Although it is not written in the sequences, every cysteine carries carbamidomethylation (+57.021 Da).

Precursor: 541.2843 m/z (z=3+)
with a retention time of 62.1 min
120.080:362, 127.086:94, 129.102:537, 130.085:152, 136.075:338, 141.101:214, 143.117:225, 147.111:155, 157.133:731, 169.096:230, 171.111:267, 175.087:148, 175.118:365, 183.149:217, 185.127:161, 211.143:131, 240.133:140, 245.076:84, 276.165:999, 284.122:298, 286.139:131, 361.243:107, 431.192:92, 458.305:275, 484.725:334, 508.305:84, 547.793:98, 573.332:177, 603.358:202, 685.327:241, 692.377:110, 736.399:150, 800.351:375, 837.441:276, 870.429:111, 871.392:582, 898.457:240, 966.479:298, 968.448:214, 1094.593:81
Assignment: LGLDEKETYDALVR
Est. probability: 0.99
Other candidates: n/a
Formula: C71H116N18O25; Error: -3.0 ppm; Bond coverage: 8 of 13; Protein match: C-methyltransferase (NITMOv2_3502, A0A0K2GGB2); Position in protein: 293-306; Taxon: Nitrospira moscoviensis; Observed mass: 1620.831 Da; Order not fixed by the main ion series: L1-G2, L3-E5, A11-V13
Fragment assignments:
175.118,y1 +R
458.305,y4 +ALV
573.332,y5 +D
736.399,y6 +Y
837.441,y7 +T
966.479,y8 +E
547.793,y9++ +K
171.111,b2 +LG
143.117,a2
286.139,internal-GLD
136.075,Y immonium

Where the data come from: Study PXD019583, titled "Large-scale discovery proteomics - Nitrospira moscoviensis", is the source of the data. Sample from Nitrospira moscoviensis. Recorded for this sample: run type: fraction series; strain: M-1; genome: NZ_CP011801.1; material: cells; medium: NOB mineral salts medium with nitrite; setting: membrane bioreactor, steady state; extract: soluble protein fraction, high pH reversed-phase fractionated; fraction: high pH fraction 8. Peptides were produced with trypsin as the protease. The instrument used was Q Exactive.